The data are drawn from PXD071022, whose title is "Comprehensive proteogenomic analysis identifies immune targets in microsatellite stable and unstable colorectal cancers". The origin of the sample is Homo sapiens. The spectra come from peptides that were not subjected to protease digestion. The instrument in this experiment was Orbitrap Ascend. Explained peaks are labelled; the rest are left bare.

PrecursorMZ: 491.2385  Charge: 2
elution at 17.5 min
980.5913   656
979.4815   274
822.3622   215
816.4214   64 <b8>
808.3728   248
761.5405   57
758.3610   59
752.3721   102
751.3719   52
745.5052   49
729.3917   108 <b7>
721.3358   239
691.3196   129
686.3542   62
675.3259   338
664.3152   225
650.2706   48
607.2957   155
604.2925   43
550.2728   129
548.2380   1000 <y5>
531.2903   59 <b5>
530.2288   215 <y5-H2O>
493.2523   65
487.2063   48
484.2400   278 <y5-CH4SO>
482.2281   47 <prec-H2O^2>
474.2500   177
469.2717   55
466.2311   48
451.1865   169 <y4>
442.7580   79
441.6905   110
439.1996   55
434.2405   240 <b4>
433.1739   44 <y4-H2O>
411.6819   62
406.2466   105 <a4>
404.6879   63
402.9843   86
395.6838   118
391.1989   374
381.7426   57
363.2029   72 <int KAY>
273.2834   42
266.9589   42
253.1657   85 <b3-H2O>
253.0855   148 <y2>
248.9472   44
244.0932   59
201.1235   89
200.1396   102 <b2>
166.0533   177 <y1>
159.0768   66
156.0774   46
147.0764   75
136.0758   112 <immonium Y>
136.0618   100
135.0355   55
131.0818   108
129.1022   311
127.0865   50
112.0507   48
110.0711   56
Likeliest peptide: AKAYPPTSM(ox) - almost certain
Formula: C43H68N10O14S
Theoretical neutral mass: 980.4637 Da
Share of listed intensity explained: 35%
Backbone bonds with an ion: 5 of 8
Protein match: NAD(P)H-hydrate epimerase (NAXE, Q8NCW5)
Taxon: Homo sapiens
Residues whose order the peaks leave open: A1-K2, A3-Y4, P6-T7